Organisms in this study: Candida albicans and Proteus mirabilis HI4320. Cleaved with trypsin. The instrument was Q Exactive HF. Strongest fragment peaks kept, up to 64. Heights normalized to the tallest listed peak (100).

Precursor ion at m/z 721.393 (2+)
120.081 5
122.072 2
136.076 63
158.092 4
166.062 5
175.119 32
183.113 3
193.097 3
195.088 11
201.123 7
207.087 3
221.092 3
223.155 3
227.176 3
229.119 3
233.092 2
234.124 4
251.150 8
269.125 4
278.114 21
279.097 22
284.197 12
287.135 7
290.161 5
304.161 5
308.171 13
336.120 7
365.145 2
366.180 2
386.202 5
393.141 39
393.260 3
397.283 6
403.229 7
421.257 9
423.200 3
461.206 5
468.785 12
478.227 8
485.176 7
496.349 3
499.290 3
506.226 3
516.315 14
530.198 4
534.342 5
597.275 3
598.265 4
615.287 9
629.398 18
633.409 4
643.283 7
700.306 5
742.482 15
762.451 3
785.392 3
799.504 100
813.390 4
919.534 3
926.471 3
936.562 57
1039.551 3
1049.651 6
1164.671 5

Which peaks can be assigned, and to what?
175.119: y1 +R, 304.161: y2 +E, 403.229: y3 +V, 516.315: y4 +L, 629.398: y5 +I, 742.482: y6 +L, 799.504: y7 +G, 936.562: y8 +H, 468.785: y8++, 1049.651: y9 +I, 1164.671: y10 +D, 278.114: b3 +GGY, 393.141: b4 +D, 506.226: b5 +I, 643.283: b6 +H, 700.306: b7 +G, 813.390: b8 +L, 926.471: b9 +I, 1039.551: b10 +L, 158.092: y1-NH3, 287.135: y2-NH3, 386.202: y3-NH3, 499.290: y4-NH3, 919.534: y8-NH3, 365.145: a4, 478.227: a5, 615.287: a6, 785.392: a8, 193.097: internal GY-CO, 195.088: internal HG, 201.123: internal DI-CO, 221.092: internal GY, 223.155: internal IH-CO, 227.176: internal LI, 229.119: internal DI, 251.150: internal IH, 279.097: internal YD, 284.197: internal GLI, 308.171: internal IHG, 336.120: internal GYD, 366.180: internal DIH, 397.283: internal GLIL, 421.257: internal IHGL, 423.200: internal DIHG, 136.076: imm. Y

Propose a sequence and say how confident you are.
1. GGYDIHGLILVER - 0.99

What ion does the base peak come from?
The peak at m/z 799.504 comes from y7, that is, the last 7 residues (GLILVER), charge 1+.

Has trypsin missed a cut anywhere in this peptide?
It has none.

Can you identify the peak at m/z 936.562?
m/z 936.562 is labelled y8, which refers to the last 8 residues (HGLILVER), charge 1+.

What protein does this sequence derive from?
GTPase Era (era, B4F046, Proteus mirabilis), residues 227 to 239.